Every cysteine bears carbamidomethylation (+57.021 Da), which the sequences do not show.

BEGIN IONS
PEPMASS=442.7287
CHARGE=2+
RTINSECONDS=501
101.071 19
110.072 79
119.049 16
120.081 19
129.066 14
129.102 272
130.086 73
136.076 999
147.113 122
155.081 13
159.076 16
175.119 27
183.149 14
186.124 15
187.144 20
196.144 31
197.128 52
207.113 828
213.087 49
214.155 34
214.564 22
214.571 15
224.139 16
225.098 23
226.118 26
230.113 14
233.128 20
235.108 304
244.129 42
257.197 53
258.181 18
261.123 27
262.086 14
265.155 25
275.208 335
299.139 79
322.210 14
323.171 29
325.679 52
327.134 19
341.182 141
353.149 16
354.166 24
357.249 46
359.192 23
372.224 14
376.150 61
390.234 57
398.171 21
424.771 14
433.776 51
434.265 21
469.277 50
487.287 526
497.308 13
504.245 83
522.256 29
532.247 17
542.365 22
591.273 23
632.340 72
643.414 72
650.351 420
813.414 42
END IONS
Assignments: {"147.11": "y_1", "275.21": "y_2", "390.23": "y_3", "487.29": "y_4", "650.35": "y_5", "325.68": "y_5++", "813.41": "y_6", "235.11": "b_2", "398.17": "b_3", "129.10": "y_1-H2O", "130.09": "y_1-NH3", "257.20": "y_2-H2O", "258.18": "y_2-NH3", "372.22": "y_3-H2O", "469.28": "y_4-H2O", "632.34": "y_5-H2O", "207.11": "a_2", "213.09": "int PD", "233.13": "int YP-CO", "244.13": "int DK", "261.12": "int YP", "299.14": "int YY-CO", "327.13": "int YY", "341.18": "int PDK", "376.15": "int YPD", "504.25": "int YPDK", "136.08": "imm Y"}
Peptide call: AYYPDKK (0.99)
Mods: none
Formula: C42H61N9O12
Share of listed intensity explained: 84%
Bonds covered: 6 of 6
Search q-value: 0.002
Precursor neutral mass: 883.443 Da
Stretches of unproven order: none

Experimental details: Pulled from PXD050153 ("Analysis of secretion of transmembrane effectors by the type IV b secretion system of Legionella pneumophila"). The sample derives from Legionella pneumophila. Proteolysis was carried out with trypsin. Acquired on Q Exactive with HCD.